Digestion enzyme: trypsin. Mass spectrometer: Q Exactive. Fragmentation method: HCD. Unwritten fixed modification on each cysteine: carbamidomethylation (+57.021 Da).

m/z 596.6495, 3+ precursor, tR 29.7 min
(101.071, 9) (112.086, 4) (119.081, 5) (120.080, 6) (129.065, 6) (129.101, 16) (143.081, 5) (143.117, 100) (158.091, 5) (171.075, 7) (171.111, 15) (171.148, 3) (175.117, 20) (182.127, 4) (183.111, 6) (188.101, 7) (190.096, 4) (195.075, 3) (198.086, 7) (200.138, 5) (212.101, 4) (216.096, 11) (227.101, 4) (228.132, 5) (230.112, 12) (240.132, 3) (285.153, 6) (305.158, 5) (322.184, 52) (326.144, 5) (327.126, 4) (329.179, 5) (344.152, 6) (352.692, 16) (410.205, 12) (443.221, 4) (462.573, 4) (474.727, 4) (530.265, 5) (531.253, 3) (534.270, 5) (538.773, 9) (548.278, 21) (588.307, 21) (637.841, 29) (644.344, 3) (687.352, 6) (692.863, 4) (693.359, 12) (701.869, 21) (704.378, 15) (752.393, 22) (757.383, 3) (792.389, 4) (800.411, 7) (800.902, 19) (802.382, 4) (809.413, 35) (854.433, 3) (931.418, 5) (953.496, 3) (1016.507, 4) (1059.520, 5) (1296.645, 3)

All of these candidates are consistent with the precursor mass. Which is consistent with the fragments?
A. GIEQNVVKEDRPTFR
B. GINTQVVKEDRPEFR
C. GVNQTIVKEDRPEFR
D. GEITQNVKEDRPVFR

GINTQVVKEDRPEFR (B).

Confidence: 0.99
Identified fragments: 101.071 = immonium Q; 112.086 = immonium R-NH3; 120.080 = immonium F; 143.117 = a2; 158.091 = y1-NH3; 171.111 = b2; 175.117 = y1; 188.101 = internal-NT-CO; 198.086 = internal-NT-H2O; 200.138 = internal-IN-CO; 212.101 = internal-TQ-H2O; 216.096 = internal-NT; 227.101 = internal-PE; 228.132 = internal-IN; 230.112 = internal-TQ; 285.153 = b3; 305.158 = y2-NH3; 322.184 = y2; 326.144 = internal-NTQ-H2O; 329.179 = internal-INT; 344.152 = internal-NTQ; 352.692 = y5(2+); 410.205 = y6(2+); 443.221 = internal-NTQV; 474.727 = y7(2+); 530.265 = y4-H2O; 531.253 = y4-NH3; 534.270 = b10-NH3(2+); 538.773 = y8(2+); 548.278 = y4; 588.307 = y9(2+); 637.841 = y10(2+); 687.352 = y5-NH3; 692.863 = y11-H2O(2+); 693.359 = y11-NH3(2+); 701.869 = y11(2+); 704.378 = y5; 752.393 = y12(2+); 800.411 = y13-H2O(2+); 800.902 = y13-NH3(2+); 802.382 = y6-NH3; 809.413 = y13(2+); 931.418 = y7-NH3; 1059.520 = y8-NH3